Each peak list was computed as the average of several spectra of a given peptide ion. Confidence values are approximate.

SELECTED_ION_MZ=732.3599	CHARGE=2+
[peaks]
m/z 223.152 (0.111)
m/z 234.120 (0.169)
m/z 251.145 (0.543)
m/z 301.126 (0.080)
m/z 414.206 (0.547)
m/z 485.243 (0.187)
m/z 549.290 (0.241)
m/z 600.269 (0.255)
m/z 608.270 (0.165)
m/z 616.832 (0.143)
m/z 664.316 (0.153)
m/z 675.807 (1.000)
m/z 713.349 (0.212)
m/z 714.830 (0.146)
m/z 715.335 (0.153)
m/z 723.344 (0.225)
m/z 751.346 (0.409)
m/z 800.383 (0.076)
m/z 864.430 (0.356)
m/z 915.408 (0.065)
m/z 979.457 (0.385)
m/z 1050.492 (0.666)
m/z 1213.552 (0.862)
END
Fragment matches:
223.152	a2
251.145	b2
301.126	internal HY
414.206	b3
485.243	b4
549.290	y5
600.269	b5
664.316	y6
675.807	y12++
713.349	b6
723.344	precursor-H2O++
751.346	y7
800.383	b7
864.430	y8
915.408	b8
979.457	y9
1050.492	y10
1213.552	y11
Suggested sequence: LHYADLSDSSSLR - high, 99%
Monoisotopic mass: 1462.7052 Da | Share of listed intensity explained: 89% | Backbone bonds with an ion: 8 of 12 | Order not shown by the fragments: S9-R13

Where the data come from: Source species: Zea mays. These are CID spectra.